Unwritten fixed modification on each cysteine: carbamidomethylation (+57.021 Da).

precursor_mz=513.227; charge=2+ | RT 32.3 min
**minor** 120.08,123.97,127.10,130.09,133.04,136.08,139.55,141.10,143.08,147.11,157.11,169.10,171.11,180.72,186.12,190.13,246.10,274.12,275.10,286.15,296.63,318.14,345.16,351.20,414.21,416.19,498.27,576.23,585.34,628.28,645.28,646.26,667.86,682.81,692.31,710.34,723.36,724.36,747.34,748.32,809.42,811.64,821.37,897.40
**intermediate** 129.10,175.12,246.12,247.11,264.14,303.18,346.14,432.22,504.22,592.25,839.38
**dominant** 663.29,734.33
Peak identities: y1 +R 175.12, y2 +Q 303.18, y3 +E 432.22, y4 +C 592.25, y4 2+ 296.63, y5 +A 663.29, y6 +A 734.33, y7 +Y 897.40, y1-H2O 157.11, y2-NH3 286.15, y3-H2O 414.21, y5-H2O 645.28, y5-NH3 646.26, b2-H2O 274.12, b2-NH3 275.10, b3-H2O 345.16, b3-NH3 346.14, b4-H2O 416.19, b5-H2O 576.23, a2 264.14, precursor-H2O 2+ 504.22, internal-AA 143.08, Imm-C(cam) 133.04, Imm-Y 136.08
First choice: QYAACEQR, confident
Mods: only the fixed ones | Calculated monoisotopic mass: 1024.4396 Da | Explained intensity: 64% | Bonds covered: 7 of 7 | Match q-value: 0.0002 | Taxon: Homo sapiens | Residues the ladder does not order: none

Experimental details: Sampled organism(s): Homo sapiens. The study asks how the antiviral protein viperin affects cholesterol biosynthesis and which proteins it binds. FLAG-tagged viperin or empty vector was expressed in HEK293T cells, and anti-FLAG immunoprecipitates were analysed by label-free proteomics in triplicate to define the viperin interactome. The sample: strain: HEK293T; material: cells; genotype: 3x-FLAG-viperin overexpression; treatment: anti-FLAG pull-down; extract: anti-FLAG immunoprecipitation. Proteins were cut into peptides with trypsin. Measured on Orbitrap Fusion (HCD).